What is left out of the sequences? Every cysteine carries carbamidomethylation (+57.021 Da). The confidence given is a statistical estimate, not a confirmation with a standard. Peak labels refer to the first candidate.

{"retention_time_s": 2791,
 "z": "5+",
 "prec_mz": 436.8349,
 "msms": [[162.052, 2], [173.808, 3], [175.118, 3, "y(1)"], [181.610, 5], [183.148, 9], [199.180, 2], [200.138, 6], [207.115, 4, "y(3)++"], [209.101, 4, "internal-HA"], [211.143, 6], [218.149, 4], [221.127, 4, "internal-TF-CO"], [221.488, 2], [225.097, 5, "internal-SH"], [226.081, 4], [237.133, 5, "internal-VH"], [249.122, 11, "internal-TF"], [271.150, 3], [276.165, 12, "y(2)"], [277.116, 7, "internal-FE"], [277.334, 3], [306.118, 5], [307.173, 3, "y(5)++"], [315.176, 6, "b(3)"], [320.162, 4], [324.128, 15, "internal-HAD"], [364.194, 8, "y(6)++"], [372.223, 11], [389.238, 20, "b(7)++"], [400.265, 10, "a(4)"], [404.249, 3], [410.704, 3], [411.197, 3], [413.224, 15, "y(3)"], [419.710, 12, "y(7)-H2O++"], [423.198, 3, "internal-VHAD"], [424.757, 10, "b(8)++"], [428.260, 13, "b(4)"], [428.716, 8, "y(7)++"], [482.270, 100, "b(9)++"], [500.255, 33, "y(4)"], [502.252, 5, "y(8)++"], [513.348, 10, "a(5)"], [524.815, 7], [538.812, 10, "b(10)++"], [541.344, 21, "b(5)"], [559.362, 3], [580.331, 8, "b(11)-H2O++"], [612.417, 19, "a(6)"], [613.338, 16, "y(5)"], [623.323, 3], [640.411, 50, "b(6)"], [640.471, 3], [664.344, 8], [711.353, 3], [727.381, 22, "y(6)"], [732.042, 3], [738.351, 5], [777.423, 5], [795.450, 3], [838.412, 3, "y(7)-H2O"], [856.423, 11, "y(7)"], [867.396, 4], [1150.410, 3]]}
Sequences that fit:
* RGTLLVHADLTFENLSHTR: almost certain, 99%
Modified residues: none | Chemical formula: C95H154N30O29 | Monoisotopic mass: 2179.1498 Da | Share of listed intensity explained: 79% | Order not shown by the fragments: R1-T3

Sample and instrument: Protease: trypsin. Setup: Orbitrap Fusion Lumos, HCD.